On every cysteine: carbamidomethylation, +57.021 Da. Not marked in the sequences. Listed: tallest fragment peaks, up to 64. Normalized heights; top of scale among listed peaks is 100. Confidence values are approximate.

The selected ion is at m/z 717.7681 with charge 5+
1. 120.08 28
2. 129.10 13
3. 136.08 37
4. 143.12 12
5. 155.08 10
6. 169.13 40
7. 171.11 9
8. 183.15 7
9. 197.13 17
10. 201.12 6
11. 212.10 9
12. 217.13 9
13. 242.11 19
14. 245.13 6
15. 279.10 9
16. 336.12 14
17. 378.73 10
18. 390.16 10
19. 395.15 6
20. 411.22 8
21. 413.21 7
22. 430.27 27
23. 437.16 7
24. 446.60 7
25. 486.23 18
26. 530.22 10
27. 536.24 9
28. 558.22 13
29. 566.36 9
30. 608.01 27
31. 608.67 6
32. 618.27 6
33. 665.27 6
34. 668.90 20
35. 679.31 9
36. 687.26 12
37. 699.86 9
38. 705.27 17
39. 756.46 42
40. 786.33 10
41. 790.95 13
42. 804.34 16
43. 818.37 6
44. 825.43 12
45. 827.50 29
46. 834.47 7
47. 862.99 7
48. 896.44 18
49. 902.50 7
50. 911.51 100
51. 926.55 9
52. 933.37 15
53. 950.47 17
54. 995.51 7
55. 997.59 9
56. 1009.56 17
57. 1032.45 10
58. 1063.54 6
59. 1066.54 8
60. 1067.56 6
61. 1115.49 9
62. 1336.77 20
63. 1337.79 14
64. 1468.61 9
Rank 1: EEGPYEVEVTYDGVPVPGSPFPLEAVAPTKPSKV [very likely]
Elemental formula: C165H250N36O53; Calculated monoisotopic mass: 3583.7974 Da; Precursor mass error: +1.9 ppm; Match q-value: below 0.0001; From protein: Filamin-A (FLNA, P21333); Location: 1037-1070; Protein's organism: Homo sapiens; Termini: one end was not made by the enzyme; Residues the ladder does not order: E1-E6, T10-G13, P15-V16, P20-F21, P22-E24, P28-K30, P31-V34
Assignments:
y4	430.27
y7	756.46
y7^2+	378.73
y8	827.50
y9	926.55
y10	997.59
y13	1336.77
y13^2+	668.90
y15^2+	790.95
y16^2+	834.47
y17^2+	862.99
y18^2+	911.51
y18^3+	608.01
y20^2+	1009.56
b6	705.27
b7	804.34
b8	933.37
b9	1032.45
b13	1468.61
y18-H2O^2+	902.50
b4-H2O	395.15
b5-H2O	558.22
b6-H2O	687.26
b7-H2O	786.33
b10-H2O	1115.49
internal AV-CO	143.12
internal GP	155.08
internal VP-CO	169.13
internal AV	171.11
internal VP	197.13
internal VT	201.12
internal PF-CO	217.13
internal PGS	242.11
internal PF	245.13
internal YD	279.10
internal YDG	336.12
internal PYE	390.16
internal PLEA	411.22
internal TYDG	437.16
internal PGSPF	486.23
internal PYEVE	618.27
imm(F)	120.08
imm(Y)	136.08

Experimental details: Origin (species): Homo sapiens. Sample conditions: material: L-PRF conditioned medium; extract: conditioned medium, 3 kDa ultrafiltration. For digestion, trypsin was used. MS/MS on LTQ Orbitrap Elite, fragmentation by HCD.